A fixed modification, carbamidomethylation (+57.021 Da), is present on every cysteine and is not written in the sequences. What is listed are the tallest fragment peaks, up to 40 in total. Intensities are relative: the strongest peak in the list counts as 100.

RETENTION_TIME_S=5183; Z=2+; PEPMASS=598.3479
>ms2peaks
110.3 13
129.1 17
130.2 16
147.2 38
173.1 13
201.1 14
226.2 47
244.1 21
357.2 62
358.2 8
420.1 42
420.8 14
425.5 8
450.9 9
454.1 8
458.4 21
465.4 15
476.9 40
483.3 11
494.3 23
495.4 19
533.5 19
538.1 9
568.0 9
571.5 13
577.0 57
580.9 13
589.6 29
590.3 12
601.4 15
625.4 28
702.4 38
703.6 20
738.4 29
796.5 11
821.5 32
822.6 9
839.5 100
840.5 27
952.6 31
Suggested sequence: [Carbamyl]-SILHMLTPLK
Confidence: medium, 80%
Close rivals: none close
Precursor neutral mass: 1194.681 Da
What each peak is: {"immonium H": 110.3, "y1-H2O": 129.1, "y1": 147.2, "b2-H2O": 226.2, "b2": 244.1, "b3 or y3": 357.2, "y7++ or b7++": 420.1, "y4": 458.4, "y8++": 476.9, "b4": 494.3, "y9++": 533.5, "y5": 571.5, "parent-H2O++": 589.6, "b5": 625.4, "y6": 702.4, "y6 13C": 703.6, "b6": 738.4, "y7": 839.5, "y7 13C": 840.5, "y8": 952.6}

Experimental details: Sample origin: Methylorubrum extorquens PA1. Conditions of this sample: strain: PA1; material: bacterial cells. Enzyme used for proteolysis: trypsin. The fragmentation method was HCD, and the measurements were made on Orbitrap Fusion. The fragment scans are low resolution (about ±0.5 m/z).